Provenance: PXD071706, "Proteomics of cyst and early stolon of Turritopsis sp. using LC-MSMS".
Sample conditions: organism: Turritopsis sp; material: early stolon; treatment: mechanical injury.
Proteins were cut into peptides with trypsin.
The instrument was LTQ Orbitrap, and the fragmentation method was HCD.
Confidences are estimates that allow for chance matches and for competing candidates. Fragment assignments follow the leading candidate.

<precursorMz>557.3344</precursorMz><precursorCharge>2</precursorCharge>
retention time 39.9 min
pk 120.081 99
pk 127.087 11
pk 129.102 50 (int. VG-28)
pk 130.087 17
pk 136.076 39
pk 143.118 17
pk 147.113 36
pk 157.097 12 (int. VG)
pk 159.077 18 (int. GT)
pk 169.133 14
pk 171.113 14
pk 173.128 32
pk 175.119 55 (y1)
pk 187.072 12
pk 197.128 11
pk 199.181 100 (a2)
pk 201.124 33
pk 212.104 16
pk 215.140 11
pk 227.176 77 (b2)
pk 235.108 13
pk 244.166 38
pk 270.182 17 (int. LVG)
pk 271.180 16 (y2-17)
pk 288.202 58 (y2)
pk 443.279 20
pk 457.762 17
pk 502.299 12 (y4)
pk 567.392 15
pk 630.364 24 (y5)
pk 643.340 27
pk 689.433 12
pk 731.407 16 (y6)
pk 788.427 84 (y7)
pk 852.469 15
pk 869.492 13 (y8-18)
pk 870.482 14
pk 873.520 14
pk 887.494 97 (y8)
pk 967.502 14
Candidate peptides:
* LLVGTQVDLR (very likely)
* IIVGTQVDLR (long shot)
Mass alone cannot separate the I and L versions.
Modified residues: none
Chemical formula: C49H88N14O15
Precursor mass error: -1.0 ppm
Share of listed intensity explained: 54%
Backbone bonds with an ion: 7 of 9
Order not shown by the fragments: V7-D8